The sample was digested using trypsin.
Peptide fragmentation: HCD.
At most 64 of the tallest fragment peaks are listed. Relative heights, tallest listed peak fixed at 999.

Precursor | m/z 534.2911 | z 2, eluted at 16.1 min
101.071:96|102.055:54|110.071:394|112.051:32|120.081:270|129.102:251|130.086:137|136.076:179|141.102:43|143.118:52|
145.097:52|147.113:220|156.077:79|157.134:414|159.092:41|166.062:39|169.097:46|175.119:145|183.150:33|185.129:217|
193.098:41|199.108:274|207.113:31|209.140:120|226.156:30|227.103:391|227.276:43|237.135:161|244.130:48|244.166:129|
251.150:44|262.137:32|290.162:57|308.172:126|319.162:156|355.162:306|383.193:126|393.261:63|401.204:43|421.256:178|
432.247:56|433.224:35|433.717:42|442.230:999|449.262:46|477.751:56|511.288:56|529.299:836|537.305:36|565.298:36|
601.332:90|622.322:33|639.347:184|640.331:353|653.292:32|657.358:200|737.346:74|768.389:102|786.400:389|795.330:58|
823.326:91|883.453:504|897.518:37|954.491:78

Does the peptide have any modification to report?
No, nothing to report.

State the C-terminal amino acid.
The residue is lysine (K).

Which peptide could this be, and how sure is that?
{"IAPEQPLGDK": "99%"}

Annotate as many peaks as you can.
442.230 is y8^2+, 529.299 is y5, 883.453 is y8, 157.134 is a2, 227.103 is int(PE), 786.400 is y7, 640.331 is y6-17, 355.162 is int(PEQ), 199.108 is int(PE-28), 129.102 is y1-18, 147.113 is y1, 185.129 is b2, 657.358 is y6, 639.347 is y6-18, 319.162 is y3, 130.086 is y1-17, 383.193 is int(PLGD), 768.389 is y7-18, 101.071 is Imm-Q, 954.491 is y9, 432.247 is y4, 477.751 is y9^2+, 511.288 is y5-18, 102.055 is Imm-E, 244.130 is y2-18, 169.097 is int(AP), 141.102 is int(AP-28), 433.717 is y8-17^2+, 565.298 is int(PEQPL), 433.224 is y8-18^2+, 622.322 is int(PEQPLG), 262.137 is y2

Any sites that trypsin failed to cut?
No site was missed.

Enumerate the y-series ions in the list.
y1, y2, y3, y4, y5, y6, y7, y8 and y9.